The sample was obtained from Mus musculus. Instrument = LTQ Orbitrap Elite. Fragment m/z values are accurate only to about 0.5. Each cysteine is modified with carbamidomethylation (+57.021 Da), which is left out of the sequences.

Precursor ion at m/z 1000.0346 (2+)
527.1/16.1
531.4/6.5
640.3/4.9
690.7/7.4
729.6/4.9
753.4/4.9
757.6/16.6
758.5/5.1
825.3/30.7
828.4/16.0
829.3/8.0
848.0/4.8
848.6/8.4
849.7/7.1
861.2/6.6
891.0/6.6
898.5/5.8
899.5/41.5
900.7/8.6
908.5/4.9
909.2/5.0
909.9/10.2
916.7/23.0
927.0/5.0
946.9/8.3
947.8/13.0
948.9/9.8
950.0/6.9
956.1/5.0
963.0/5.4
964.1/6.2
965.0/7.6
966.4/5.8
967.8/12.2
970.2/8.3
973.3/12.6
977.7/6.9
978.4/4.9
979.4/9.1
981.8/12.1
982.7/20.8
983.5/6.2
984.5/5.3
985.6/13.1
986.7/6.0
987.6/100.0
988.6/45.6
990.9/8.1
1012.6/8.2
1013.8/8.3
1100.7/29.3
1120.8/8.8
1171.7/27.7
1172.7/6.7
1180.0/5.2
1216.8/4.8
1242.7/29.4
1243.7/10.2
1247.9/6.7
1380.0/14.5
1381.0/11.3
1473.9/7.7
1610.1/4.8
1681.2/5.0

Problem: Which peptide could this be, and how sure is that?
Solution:
1. (-17.03)-QAPAPTAHAALPHLLHASGR [almost certain, 99%]

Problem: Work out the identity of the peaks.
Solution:
  527.1 y(5)
  531.4 b(6)-H2O
  640.3 y(6)
  690.7 y(13)²⁺
  753.4 y(7)
  757.6 b(8)
  758.5 b(8) isotope
  825.3 y(16)²⁺
  828.4 b(9)
  829.3 b(9) isotope
  899.5 b(10)
  909.2 y(18)²⁺
  987.6 y(9)
  988.6 y(9) isotope
  990.9 p-H2O²⁺
  1012.6 b(11)
  1100.7 y(10)
  1171.7 y(11)
  1172.7 y(11) isotope
  1242.7 y(12)
  1243.7 y(12) isotope
  1380.0 y(13)
  1381.0 y(13) isotope
  1610.1 b(16)

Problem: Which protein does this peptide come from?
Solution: Fatty acid synthase (Fasn, P19096), residues 410 to 429.

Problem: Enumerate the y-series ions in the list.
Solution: y5, y6, y7, y9, y10, y11, y12, y13, y16 and y18.

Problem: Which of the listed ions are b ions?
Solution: b8, b9, b10, b11 and b16.

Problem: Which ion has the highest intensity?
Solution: Ion: y(9). m/z: 987.6. Corresponds to the last 9 residues (PHLLHASGR), charge 1+.